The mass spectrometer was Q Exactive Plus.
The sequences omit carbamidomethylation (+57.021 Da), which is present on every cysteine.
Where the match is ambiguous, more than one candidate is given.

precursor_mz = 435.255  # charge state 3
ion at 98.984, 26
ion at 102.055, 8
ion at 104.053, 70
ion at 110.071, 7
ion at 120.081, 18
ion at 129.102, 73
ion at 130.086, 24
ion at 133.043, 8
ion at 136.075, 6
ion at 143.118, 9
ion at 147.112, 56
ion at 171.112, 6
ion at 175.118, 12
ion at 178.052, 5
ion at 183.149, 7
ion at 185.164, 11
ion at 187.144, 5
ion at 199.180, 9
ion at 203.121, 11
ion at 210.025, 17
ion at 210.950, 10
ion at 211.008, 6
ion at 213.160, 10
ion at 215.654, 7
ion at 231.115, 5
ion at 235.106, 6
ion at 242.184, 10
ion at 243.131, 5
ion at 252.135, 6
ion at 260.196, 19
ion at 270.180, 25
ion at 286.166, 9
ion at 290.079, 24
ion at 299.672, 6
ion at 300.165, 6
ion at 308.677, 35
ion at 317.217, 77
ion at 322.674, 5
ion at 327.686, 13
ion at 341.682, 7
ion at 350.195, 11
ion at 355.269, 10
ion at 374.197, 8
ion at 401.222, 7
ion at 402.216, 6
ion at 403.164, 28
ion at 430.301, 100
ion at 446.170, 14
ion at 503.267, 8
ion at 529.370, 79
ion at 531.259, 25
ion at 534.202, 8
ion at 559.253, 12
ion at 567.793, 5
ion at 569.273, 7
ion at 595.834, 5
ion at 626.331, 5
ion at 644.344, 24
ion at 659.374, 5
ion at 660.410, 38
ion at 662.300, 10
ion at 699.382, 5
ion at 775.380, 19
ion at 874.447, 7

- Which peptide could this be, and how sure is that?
  LKCELMVLGLK
How sure: confident
Alternative assignments: n/a

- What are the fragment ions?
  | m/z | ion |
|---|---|
| 147.112 | y1+ |
| 260.196 | y2+ |
| 317.217 | y3+ |
| 430.301 | y4+ |
| 215.654 | y4++ |
| 529.370 | y5+ |
| 660.410 | y6+ |
| 595.834 | y10++ |
| 242.184 | b2+ |
| 402.216 | b3+ |
| 531.259 | b4+ |
| 644.344 | b5+ |
| 322.674 | b5++ |
| 775.380 | b6+ |
| 874.447 | b7+ |
| 129.102 | y1-H2O+ |
| 130.086 | y1-NH3+ |
| 626.331 | b5-H2O+ |
| 503.267 | a4+ |
| 143.118 | internal LG-CO |
| 171.112 | internal LG |
| 185.164 | internal VL-CO |
| 203.121 | internal MV-CO |
| 213.160 | internal VL |
| 231.115 | internal MV |
| 243.131 | internal EL |
| 270.180 | internal VLG |
| 290.079 | internal CE |
| 401.222 | internal MVLG |
| 403.164 | internal CEL |
| 534.202 | internal CELM |
| 102.055 | E immonium |
| 104.053 | M immonium |
| 133.043 | C(cam) immonium |

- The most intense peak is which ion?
  That peak, m/z 430.301, is y4+: the last 4 residues (LGLK), charge 1+.

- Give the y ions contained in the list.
  y1, y2, y3, y4, y5, y6 and y10.